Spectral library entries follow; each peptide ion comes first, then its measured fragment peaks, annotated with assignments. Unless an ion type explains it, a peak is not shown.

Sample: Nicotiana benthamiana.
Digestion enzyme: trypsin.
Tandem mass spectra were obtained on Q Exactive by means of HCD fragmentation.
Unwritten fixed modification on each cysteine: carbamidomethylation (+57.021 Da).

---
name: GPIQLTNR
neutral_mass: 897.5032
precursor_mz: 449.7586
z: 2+
msms:
  631.352: 100  # y5
  155.082: 74  # b2
  503.294: 52  # y4
  744.436: 50  # y6
  390.209: 28  # y3
  614.326: 22  # y5-NH3
  175.119: 21  # y1
  240.171: 13  # a3
  183.149: 13  # internal PI-CO
  613.343: 12  # y5-H2O
  268.166: 11  # b3
  421.249: 7  # y7++
  289.162: 6  # y2
  158.092: 5  # y1-NH3
  396.224: 5  # b4
  242.150: 4  # internal IQ
  211.143: 4  # internal PI
  727.410: 4  # y6-NH3
  250.155: 4  # b3-H2O
  272.135: 3  # y2-NH3
  339.204: 3  # internal PIQ
  307.176: 3  # y5-H2O++
  373.183: 3  # y3-NH3
  412.734: 3  # y7-NH3++
  379.201: 3  # b4-NH3
  486.270: 2  # y4-NH3
  485.283: 2  # y4-H2O
Reliability: secure, 99%

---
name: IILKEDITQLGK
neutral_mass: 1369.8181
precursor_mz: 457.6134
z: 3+
msms:
  199.180: 100  # a2
  903.475: 79  # y8
  516.289: 49  # y9++
  572.830: 36  # y10++
  546.323: 36  # y5
  204.134: 32  # y2
  317.217: 30  # y3
  774.433: 30  # y7
  159.112: 27  # y3++
  242.185: 27  # internal LK
  1031.575: 26  # y9
  227.175: 24  # b2
  486.254: 19  # internal LKED
  712.421: 17  # b6
  629.373: 16  # y11++
  428.250: 13  # y4-NH3
  230.113: 12  # internal TQ
  445.273: 12  # y4
  885.467: 11  # y8-H2O
  187.107: 10  # y2-NH3
  186.123: 8  # y2-H2O
  507.777: 8  # y9-NH3++
  215.138: 8  # internal IT
  427.267: 7  # y4-H2O
  373.172: 6  # internal KED
  371.230: 6  # internal LKE
Reliability: secure, 99%

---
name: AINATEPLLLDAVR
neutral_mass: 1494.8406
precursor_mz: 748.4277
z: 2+
msms:
  896.554: 100  # y8
  1126.644: 38  # y10
  1025.595: 24  # y9
  299.170: 22  # b3
  157.133: 20  # a2
  1197.680: 14  # y11
  1311.727: 12  # y12
  175.119: 12  # y1
  185.128: 11  # b2
  345.224: 10  # y3
  186.087: 9  # internal NA
  370.208: 8  # b4
  582.282: 8  # b6-H2O
  573.330: 7  # y5
  158.092: 7  # y1-NH3
  448.784: 6  # y8++
  453.245: 5  # b5-H2O
  686.419: 4  # y6
  460.253: 4  # y4
Reliability: secure, 99%

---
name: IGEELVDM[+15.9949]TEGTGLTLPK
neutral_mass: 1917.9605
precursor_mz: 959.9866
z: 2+
msms:
  244.165: 100  # y2
  1278.620: 88  # y12
  429.197: 74  # b4
  1214.624: 46  # y12-CH4SO
  316.114: 45  # internal GEE
  1377.691: 43  # y13
  1016.561: 32  # y10
  1313.693: 28  # y13-CH4SO
  786.470: 28  # y8
  1163.592: 26  # y11
  514.288: 25  # a5
  300.155: 24  # b3
  542.283: 24  # b5
  915.512: 23  # y9
  187.071: 17  # internal GE
  226.155: 17  # y2-H2O
  641.349: 16  # b6
  171.113: 15  # b2
  458.296: 15  # y4
  357.250: 15  # y3
  628.404: 13  # y6
  1490.766: 13  # y14
  756.381: 13  # b7
  243.134: 13  # internal EL
  1099.597: 12  # y11-CH4SO
  372.177: 11  # internal EEL
  897.502: 11  # y9-H2O
  259.092: 10  # internal EE
  401.204: 10  # a4
  411.188: 9  # b4-H2O
  1291.576: 7  # b12
  215.139: 7  # internal LT
  342.204: 7  # internal ELV
  500.270: 7  # y10-NH3++
  1359.676: 7  # y13-H2O
Reliability: secure, 99%

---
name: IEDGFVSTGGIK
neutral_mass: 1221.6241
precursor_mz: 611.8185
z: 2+
msms:
  980.501: 100  # y10
  215.138: 57  # a2
  865.470: 37  # y9
  562.321: 33  # y6
  1109.544: 32  # y11
  661.387: 31  # y7
  243.133: 27  # b2
  962.482: 22  # y10-H2O
  603.298: 20  # p-NH3++
  475.287: 13  # y5
  260.195: 11  # y2
  1091.527: 11  # y11-H2O
  963.473: 10  # y10-NH3
  808.446: 9  # y8
  358.156: 8  # b3
  374.237: 8  # y4
Reliability: secure, 99%